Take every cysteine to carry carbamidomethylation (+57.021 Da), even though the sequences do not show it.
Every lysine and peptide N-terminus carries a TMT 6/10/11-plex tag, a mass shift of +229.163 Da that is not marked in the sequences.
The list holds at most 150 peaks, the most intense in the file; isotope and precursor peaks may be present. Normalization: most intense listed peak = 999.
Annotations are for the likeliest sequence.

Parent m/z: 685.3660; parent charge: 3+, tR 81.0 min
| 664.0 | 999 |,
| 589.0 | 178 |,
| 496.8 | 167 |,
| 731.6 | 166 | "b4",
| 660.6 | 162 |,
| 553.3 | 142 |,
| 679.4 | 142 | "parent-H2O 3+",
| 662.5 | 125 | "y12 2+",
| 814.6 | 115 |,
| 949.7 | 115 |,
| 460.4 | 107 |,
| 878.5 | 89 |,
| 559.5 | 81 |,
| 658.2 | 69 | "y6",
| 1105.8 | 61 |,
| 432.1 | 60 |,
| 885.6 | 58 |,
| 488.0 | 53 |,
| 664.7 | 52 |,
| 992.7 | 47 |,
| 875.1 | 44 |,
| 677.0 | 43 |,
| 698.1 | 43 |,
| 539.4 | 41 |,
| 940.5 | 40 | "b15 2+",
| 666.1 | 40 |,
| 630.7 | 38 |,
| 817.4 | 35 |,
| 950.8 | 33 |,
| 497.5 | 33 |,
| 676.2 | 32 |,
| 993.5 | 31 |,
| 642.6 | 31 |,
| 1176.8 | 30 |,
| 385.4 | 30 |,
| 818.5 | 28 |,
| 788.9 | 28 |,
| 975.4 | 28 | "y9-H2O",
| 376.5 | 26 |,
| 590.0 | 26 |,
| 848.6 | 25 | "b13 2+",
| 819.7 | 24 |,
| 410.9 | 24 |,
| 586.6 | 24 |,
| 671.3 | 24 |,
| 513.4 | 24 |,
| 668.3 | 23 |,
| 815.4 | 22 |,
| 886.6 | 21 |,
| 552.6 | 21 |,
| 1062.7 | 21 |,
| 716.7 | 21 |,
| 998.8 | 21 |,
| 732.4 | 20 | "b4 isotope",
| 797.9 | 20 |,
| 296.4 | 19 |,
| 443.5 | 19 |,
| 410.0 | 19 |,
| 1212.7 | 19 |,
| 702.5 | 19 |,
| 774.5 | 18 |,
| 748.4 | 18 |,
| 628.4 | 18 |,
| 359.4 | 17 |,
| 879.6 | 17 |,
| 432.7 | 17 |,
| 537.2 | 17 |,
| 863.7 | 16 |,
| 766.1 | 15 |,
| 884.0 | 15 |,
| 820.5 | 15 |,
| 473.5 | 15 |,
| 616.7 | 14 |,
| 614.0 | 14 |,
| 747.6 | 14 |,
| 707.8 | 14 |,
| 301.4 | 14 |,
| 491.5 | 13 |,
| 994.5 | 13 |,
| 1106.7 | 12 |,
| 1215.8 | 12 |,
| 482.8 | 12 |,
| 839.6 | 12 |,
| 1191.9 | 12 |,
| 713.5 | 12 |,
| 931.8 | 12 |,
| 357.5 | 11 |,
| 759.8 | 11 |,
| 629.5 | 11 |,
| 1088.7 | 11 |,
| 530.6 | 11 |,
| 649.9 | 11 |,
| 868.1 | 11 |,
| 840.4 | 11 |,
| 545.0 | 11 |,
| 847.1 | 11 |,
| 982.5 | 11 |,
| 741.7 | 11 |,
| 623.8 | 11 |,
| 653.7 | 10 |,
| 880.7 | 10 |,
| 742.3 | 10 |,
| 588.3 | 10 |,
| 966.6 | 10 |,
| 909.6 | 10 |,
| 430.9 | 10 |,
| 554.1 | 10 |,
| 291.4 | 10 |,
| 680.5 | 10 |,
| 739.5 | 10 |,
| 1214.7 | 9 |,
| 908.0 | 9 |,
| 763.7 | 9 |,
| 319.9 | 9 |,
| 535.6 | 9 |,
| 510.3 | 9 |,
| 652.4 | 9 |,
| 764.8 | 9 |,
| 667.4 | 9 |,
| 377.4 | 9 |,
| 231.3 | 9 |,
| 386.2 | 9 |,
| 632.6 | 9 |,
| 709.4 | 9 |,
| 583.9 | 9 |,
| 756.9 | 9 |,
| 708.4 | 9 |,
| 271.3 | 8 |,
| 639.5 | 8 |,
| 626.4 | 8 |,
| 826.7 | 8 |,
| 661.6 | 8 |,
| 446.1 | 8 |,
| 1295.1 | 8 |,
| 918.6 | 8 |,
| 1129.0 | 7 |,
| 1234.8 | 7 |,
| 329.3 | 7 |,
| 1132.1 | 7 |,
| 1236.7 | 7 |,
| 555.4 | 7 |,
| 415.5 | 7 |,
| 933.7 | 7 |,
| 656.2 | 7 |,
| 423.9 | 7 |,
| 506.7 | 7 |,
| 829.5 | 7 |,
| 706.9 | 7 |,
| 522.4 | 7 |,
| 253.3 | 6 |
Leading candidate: MELQSRSEALAVELAR, carrying a sodium ion in place of a proton (+21.982 Da) at an undetermined site
Assignment confidence: 0.40
Also possible: FSGSSLALGLGSASASAWR, probability 0.20
Measured neutral mass: 2053.076 Da

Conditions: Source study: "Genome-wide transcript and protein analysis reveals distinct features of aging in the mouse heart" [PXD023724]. Sample: Mus musculus. Recorded for this sample: strain: Diversity Outbred; material: heart; mixed in run: 10 mice of ages 6, 12 and 18 months, both sexes. enzyme=trypsin. MS instrument: Orbitrap Fusion | fragmentation: CID. Expect fragment mass errors of up to 0.5 m/z.